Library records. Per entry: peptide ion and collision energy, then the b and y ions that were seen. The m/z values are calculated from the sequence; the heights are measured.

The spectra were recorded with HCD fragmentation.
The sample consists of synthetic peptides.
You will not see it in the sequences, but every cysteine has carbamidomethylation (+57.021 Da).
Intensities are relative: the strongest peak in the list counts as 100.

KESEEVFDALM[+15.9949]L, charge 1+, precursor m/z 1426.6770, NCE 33
(258.145 16%)[b(2)] (279.137 27%)[y(2)] (345.177 7%)[b(3)] (392.221 8%)[y(3)] (463.258 3%)[y(4)] (474.219 18%)[b(4)]
(578.285 3%)[y(5)] (603.262 48%)[b(5)] (702.330 99%)[b(6)] (725.354 7%)[y(6)] (849.399 67%)[b(7)] (964.426 100%)[b(8)]
(1035.463 70%)[b(9)] (1148.547 78%)[b(10)] (1295.582 13%)[b(11)]

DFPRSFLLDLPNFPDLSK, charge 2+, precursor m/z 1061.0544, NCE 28
(147.113 13%)[y(1)] (234.145 27%)[y(2)] (347.229 27%)[y(3)] (360.155 4%)[b(3)] (516.257 5%)[b(4)] (559.309 84%)[y(5)]
(603.289 4%)[b(5)] (706.377 14%)[y(6)] (750.357 8%)[b(6)] (781.904 5%)[b(13)(2+)] (820.420 5%)[y(7)] (863.441 10%)[b(7)]
(917.473 60%)[y(8)] (930.007 15%)[y(16)(2+)] (944.486 3%)[b(16)(2+)] (976.525 34%)[b(8)] (988.002 5%)[b(17)(2+)] (1003.541 72%)[y(17)(2+)]
(1030.557 57%)[y(9)] (1091.552 100%)[b(9)] (1145.584 9%)[y(10)] (1204.636 64%)[b(10)] (1258.668 7%)[y(11)] (1415.732 21%)[b(12)]
(1562.800 43%)[b(13)] (1774.880 16%)[b(15)] (1887.964 5%)[b(16)]

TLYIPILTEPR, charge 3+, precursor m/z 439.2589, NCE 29
(215.139 75%)[b(2)] (272.172 100%)[y(2)] (378.202 36%)[b(3)] (413.245 20%)[y(7)(2+)] (502.262 27%)[y(4)] (615.346 38%)[y(5)]
(825.483 25%)[y(7)]

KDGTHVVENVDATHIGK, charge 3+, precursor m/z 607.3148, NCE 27
(147.113 7%)[y(1)] (204.134 20%)[y(2)] (244.129 4%)[b(2)] (270.132 12%)[b(5)(2+)] (313.685 3%)[y(6)(2+)] (317.218 12%)[y(3)]
(319.666 36%)[b(6)(2+)] (369.201 29%)[b(7)(2+)] (371.198 9%)[y(7)(2+)] (420.732 12%)[y(8)(2+)] (433.722 30%)[b(8)(2+)] (454.277 10%)[y(4)]
(477.754 12%)[y(9)(2+)] (490.743 61%)[b(9)(2+)] (539.257 33%)[b(5)] (540.278 49%)[b(10)(2+)] (542.275 12%)[y(10)(2+)] (555.325 12%)[y(5)]
(591.809 15%)[y(11)(2+)] (597.791 35%)[b(11)(2+)] (626.362 27%)[y(6)] (633.310 7%)[b(12)(2+)] (638.326 34%)[b(6)] (641.344 5%)[y(12)(2+)]
(709.873 5%)[y(13)(2+)] (737.394 15%)[b(7)] (741.389 100%)[y(7)] (752.363 15%)[b(14)(2+)] (760.397 3%)[y(14)(2+)] (788.908 12%)[y(15)(2+)]
(808.905 15%)[b(15)(2+)] (837.416 9%)[b(16)(2+)] (840.457 19%)[y(8)] (846.421 36%)[y(16)(2+)] (866.437 12%)[b(8)] (954.500 26%)[y(9)]
(980.480 19%)[b(9)] (1079.548 3%)[b(10)] (1083.543 29%)[y(10)] (1182.611 14%)[y(11)] (1194.575 4%)[b(11)] (1366.660 2%)[b(13)]

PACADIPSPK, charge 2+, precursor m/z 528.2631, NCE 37
(147.113 15%)[y(1)] (169.097 41%)[b(2)] (244.166 98%)[y(2)] (329.128 24%)[b(3)] (331.198 18%)[y(3)] (400.165 8%)[b(4)]
(428.250 100%)[y(4)] (444.218 3%)[y(8)(2+)] (515.192 40%)[b(5)] (541.334 34%)[y(5)] (628.276 9%)[b(6)] (656.361 13%)[y(6)]
(725.329 1%)[b(7)] (727.398 23%)[y(7)] (812.361 1%)[b(8)] (887.429 34%)[y(8)] (958.466 32%)[y(9)]